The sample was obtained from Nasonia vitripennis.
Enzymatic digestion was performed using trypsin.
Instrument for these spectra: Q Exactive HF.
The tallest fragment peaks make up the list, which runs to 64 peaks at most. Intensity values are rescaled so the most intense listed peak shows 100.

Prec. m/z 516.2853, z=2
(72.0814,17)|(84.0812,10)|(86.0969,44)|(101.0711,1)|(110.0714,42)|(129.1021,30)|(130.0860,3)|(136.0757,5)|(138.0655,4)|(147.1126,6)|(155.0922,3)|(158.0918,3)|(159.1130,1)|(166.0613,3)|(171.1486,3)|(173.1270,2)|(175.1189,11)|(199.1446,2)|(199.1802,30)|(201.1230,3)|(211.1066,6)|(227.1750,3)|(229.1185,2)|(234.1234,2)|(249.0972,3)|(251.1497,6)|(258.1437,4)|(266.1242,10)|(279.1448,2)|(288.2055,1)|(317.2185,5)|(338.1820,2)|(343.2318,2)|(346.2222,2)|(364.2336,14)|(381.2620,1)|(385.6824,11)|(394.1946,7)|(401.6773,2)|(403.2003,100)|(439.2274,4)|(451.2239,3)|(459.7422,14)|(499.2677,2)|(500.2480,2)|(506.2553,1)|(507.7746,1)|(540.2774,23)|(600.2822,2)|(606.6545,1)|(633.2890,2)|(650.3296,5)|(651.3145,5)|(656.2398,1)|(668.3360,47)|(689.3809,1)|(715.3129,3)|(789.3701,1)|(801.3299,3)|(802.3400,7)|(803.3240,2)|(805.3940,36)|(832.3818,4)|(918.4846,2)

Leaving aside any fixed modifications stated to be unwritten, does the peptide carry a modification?
Modifications to report: none.

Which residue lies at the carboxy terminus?
The residue is arginine (R).

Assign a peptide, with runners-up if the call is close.
1. IIHQTTYR, 0.99

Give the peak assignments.
L/I immonium (86.10), Q immonium (101.07), H immonium (110.07), Y immonium (136.08), y1-NH3 (158.09), y1 (175.12), a2 (199.18), b2 (227.18), internal IH (251.15), internal HQ (266.12), y2 (338.18), b3-H2O (346.22), b3 (364.23), y6-H2O(2+) (394.19), y6(2+) (403.20), y3 (439.23), y7(2+) (459.74), p-NH3(2+) (507.77), y4 (540.28), y5-H2O (650.33), y5-NH3 (651.31), y5 (668.34), y6 (805.39), y7 (918.48)

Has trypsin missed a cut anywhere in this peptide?
No, none.

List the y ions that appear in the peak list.
y1, y2, y3, y4, y5, y6 and y7.

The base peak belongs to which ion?
The ion y6(2+) accounts for m/z 403.2003: the last 6 residues (HQTTYR), charge 2+.